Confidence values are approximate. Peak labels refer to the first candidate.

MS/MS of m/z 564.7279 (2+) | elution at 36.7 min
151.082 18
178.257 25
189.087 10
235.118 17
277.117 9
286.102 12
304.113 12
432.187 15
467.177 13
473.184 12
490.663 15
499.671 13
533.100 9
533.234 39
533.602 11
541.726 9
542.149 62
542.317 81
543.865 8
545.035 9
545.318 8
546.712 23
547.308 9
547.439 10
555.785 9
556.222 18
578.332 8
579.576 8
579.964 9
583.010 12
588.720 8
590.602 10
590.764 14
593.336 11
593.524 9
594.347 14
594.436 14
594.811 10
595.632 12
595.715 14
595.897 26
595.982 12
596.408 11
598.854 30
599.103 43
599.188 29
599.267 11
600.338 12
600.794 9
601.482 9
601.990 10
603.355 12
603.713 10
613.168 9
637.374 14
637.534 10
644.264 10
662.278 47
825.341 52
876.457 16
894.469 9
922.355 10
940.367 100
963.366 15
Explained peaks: 940.367 y7; 825.341 y6; 662.278 y5; 533.234 y4; 432.187 y3; 963.366 b8; 467.177 b4; 286.102 b3-H2O; 304.113 b3; 473.184 b8-H2O 2+; 644.264 y5-H2O; 189.087 b2; 922.355 y7-H2O; 277.117 y2-H2O
Assignment: STDYETHEF
Confidence: 99%
Molecular formula: C49H65N11O20
Explained intensity: 31%
Bonds covered: 6 of 8
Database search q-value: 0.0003
Protein match: Beta-sarcoglycan (SGCB, Q16585)
Protein positions: 181-189
Taxon: Homo sapiens
Observed mass: 1127.441 Da
Order not fixed by the main ion series: S1-T2, H7-E8

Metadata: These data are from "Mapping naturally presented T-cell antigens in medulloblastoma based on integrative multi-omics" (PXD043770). The sample was obtained from Homo sapiens. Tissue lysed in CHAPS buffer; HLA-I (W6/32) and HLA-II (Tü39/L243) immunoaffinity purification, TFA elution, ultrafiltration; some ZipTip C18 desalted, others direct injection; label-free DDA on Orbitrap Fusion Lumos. Sample conditions: material: brain tumor tissue; clinical group: medulloblastoma; extract: HLA class I immunoprecipitation (W6/32). Which protease was used? None; the peptides were measured undigested. Instrument: Orbitrap Fusion Lumos (fragmentation by CID).